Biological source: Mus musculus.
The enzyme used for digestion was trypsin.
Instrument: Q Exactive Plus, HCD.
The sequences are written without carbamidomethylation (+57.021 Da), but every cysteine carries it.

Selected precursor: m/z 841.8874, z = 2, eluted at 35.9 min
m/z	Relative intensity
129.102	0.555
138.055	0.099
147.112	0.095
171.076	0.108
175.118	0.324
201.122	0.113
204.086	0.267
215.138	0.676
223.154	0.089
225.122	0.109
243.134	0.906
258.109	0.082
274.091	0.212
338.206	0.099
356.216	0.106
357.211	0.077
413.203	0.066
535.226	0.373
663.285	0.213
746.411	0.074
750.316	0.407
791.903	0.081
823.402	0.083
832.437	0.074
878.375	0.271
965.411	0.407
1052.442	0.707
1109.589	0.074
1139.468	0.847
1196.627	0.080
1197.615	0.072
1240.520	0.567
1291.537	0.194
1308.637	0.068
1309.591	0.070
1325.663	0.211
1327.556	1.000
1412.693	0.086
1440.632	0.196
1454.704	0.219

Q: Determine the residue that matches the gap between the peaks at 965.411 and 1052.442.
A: The match is serine (S): gap 87.031, residue mass 87.032.

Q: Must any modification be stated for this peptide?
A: No modification to report.

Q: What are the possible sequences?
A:
#1 ELLSTSSSQSQCAER [near certain]

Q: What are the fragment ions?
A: 1327.556 -> y12, 243.134 -> b2, 1139.468 -> y10, 1052.442 -> y9, 215.138 -> a2, 1240.520 -> y11, 750.316 -> y6, 965.411 -> y8, 535.226 -> y4, 175.118 -> y1, 878.375 -> y7, 663.285 -> y5, 1440.632 -> y13, 1291.537 -> b12-NH3, 201.122 -> internal LS, 225.122 -> b2-H2O, 356.216 -> b3, 338.206 -> b3-H2O

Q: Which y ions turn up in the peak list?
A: y1, y4, y5, y6, y7, y8, y9, y10, y11, y12 and y13.

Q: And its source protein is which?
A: WD repeat-containing protein 91 (Wdr91, Q7TMQ7), residues 343 to 357.

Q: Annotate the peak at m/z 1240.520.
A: Assignment for m/z 1240.520: y11, i.e. the last 11 residues (TSSSQSQCAER), charge 1+.

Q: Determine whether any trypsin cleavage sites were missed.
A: The peptide contains none.